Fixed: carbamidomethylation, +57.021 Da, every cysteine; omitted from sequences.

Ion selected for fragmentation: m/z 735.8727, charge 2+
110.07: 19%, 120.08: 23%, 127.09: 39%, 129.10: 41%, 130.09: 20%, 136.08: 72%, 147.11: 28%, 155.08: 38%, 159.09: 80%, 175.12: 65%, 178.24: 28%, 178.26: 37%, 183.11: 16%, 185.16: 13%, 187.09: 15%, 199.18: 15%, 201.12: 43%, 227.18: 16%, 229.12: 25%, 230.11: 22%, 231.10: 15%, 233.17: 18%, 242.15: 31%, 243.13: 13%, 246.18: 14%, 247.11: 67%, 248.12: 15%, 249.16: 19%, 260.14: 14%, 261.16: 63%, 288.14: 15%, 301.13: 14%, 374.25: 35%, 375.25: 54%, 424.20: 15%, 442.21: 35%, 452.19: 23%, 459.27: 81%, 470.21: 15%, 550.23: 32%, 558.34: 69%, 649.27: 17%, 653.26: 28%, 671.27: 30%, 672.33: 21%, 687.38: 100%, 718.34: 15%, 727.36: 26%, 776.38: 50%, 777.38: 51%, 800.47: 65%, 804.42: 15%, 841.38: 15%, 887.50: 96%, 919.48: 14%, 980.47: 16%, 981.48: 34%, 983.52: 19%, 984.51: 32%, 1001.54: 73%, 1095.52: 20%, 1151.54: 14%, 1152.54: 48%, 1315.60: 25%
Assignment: (pyro)-QATWNSLEVGQVR (99%)
PTMs: cyclisation to pyroglutamate on the N-terminus; Theoretical neutral mass: 1469.7263 Da; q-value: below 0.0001; Order not shown by the fragments: Q1-W4, G10-V12
Ion assignments:
| m/z | ion |
|---|---|
| 155.08 | a2 |
| 159.09 | immonium W |
| 175.12 | y1 |
| 442.21 | a4 |
| 452.19 | b4-H2O |
| 459.27 | y4 |
| 470.21 | b4 |
| 558.34 | y5 |
| 653.26 | b6-H2O |
| 671.27 | b6 |
| 687.38 | y6 |
| 727.36 | prec-NH3 2+ |
| 800.47 | y7 |
| 887.50 | y8 |
| 983.52 | y9-H2O |
| 984.51 | y9-NH3 |
| 1001.54 | y9 |

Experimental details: Sample: Moorella thermoacetica ATCC 39073. Sample details: strain: ATCC 39073. The sample was digested using trypsin. Peptides were fragmented with HCD and the spectra were recorded on Orbitrap Fusion Lumos.